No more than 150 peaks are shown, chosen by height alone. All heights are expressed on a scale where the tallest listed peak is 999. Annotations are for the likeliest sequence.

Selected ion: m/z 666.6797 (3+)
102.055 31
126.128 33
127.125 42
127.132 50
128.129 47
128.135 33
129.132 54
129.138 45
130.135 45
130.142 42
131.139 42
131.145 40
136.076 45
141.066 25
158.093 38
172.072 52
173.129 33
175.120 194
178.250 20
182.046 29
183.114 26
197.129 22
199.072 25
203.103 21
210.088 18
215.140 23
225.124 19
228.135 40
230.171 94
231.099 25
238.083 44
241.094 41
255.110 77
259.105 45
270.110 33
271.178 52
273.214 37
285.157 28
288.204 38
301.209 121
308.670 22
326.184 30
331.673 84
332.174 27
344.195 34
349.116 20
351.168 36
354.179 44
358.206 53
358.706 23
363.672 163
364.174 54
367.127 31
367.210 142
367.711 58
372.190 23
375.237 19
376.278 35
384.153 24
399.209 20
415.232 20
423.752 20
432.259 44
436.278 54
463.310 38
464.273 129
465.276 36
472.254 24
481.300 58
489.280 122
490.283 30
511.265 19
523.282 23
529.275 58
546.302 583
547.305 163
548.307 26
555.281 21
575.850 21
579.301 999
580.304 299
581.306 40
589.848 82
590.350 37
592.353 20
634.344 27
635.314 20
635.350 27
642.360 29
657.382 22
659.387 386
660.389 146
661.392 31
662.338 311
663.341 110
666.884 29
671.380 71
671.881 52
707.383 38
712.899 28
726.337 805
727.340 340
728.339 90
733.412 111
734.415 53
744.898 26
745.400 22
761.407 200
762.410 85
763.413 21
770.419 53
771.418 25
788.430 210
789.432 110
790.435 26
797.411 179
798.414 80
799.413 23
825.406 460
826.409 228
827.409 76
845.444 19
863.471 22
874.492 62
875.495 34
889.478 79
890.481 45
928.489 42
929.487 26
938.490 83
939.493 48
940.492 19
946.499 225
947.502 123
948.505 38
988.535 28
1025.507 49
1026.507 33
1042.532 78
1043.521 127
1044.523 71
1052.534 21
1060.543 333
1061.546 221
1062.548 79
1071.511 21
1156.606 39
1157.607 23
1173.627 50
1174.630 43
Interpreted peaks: y1 +R (175.120); y2 +I (288.204); y3 +S (375.237); y4 +G (432.259); y5 +G (489.280); y6 +G (546.302); y7 +L (659.387); y8 +E (788.430); y9 +T (889.478); y10 +G (946.499); y11 +N (1060.543); y12 +L (1173.627); b1 +(tmt)-A (301.209); b2 +Y (464.273); b3 +D (579.301); b4 +M(ox) (726.337); b5 +V (825.406); b6 +L (938.490); b7 +N (1052.534); y1-17 (158.093); y2-17 (271.178); y4-17 (415.232); y5-17 (472.254); y6-17 (529.275); y7-17 (642.360); y8-18 (770.419); y10-18 (928.489); y11-18 (1042.532); y11-17 (1043.521); y12-17 (1156.606); b4-64 (662.338); b5-64 (761.407); b6-64 (874.492); b7-64 (988.535); a1 (273.214); a2 (436.278); a5 (797.411); int. NG (172.072); int. TE-28 (203.103); int. LN (228.135); int. TE (231.099); int. GGGS (259.105); int. LNG (285.157); imm E (102.055); imm Y (136.076); cleaved tag (230.171); reporter ion (126.128); reporter ion (127.125); reporter ion (127.132); reporter ion (128.129); reporter ion (128.135); reporter ion (129.132); reporter ion (129.138); reporter ion (130.135); reporter ion (130.142); reporter ion (131.139); reporter ion (131.145); b2+i (465.276); y5+i (490.283); y6+i (547.305); y6+2i (548.307); b3+i (580.304); b3+2i (581.306); y7+i (660.389); y7+2i (661.392); b4-64+i (663.341); b4+i (727.340); b4+2i (728.339); b5-64+i (762.410); b5-64+2i (763.413); y8-18+i (771.418); y8+i (789.432); y8+2i (790.435); a5+i (798.414); a5+2i (799.413); b5+i (826.409); b5+2i (827.409); b6-64+i (875.495); y9+i (890.481); y10-18+i (929.487); b6+i (939.493); b6+2i (940.492); y10+i (947.502); y10+2i (948.505); y11-17+i (1044.523); y11+i (1061.546); y11+2i (1062.548); y12-17+i (1157.607); y12+i (1174.630)
Putative peptide: (tmt)-AYDM(ox)VLNGTELGGGSIR
Conf.: 99%
Could also be: -
Formula: C82[13C]4H141N22[15N]O29S; Calculated monoisotopic mass: 1997.0091 Da; Precursor mass error: +4.1 ppm; Share of listed intensity explained: 81%; Backbone bonds with an ion: 16 of 16; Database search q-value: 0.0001; Organism: Desulfitobacterium hafniense

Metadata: Sample species: Desulfitobacterium hafniense DCB-2. The sample: strain: DCB-2; material: cells; extract: OFF-Gel peptide fraction; fraction: 01. The protease used was trypsin. Spectra were acquired by HCD fragmentation; the instrument was Orbitrap Fusion Lumos.